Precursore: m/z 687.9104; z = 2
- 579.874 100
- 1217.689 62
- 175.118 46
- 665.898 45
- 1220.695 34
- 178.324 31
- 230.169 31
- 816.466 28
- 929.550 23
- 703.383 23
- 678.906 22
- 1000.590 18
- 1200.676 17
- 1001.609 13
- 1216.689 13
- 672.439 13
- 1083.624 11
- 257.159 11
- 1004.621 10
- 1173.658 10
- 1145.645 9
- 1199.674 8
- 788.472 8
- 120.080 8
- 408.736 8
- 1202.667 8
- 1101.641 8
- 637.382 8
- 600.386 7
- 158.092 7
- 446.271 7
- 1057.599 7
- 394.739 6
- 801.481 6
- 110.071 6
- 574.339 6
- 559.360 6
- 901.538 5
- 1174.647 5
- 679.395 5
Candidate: TDK(tmt)ELIATVR
ID confidence: 99%
Mods: a TMT 6/10/11-plex tag on K3
Monoisotopic mass: 1373.8081 Da
Cleavages seen: 9 of 9
Neutral mass: 1373.806 Da
Order not fixed by the main ion series: none
Labelled peaks: y1 (175.118), y4 (446.271), y5 (559.360), y6 (672.439), y7 (801.481), y8^2+ (579.874), y9^2+ (637.382), b3 (574.339), b4 (703.383), b5 (816.466), b5^2+ (408.736), b6 (929.550), b7 (1000.590), b8 (1101.641), y1-NH3 (158.092), y2-NH3 (257.159), b8-H2O (1083.624), a5 (788.472), precursor-H2O^2+ (678.906), precursor-NH3^2+ (679.395), intact tag (230.169)

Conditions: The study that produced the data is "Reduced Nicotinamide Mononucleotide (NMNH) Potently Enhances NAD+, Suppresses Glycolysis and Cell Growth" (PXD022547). Biological source: Homo sapiens. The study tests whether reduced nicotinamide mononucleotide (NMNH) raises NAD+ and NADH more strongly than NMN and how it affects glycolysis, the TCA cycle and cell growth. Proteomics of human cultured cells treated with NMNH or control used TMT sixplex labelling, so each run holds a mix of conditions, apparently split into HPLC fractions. Recorded for this sample: material: cultured cells. Proteins were digested with trypsin. Instrument = Orbitrap Fusion Lumos; fragmentation = HCD.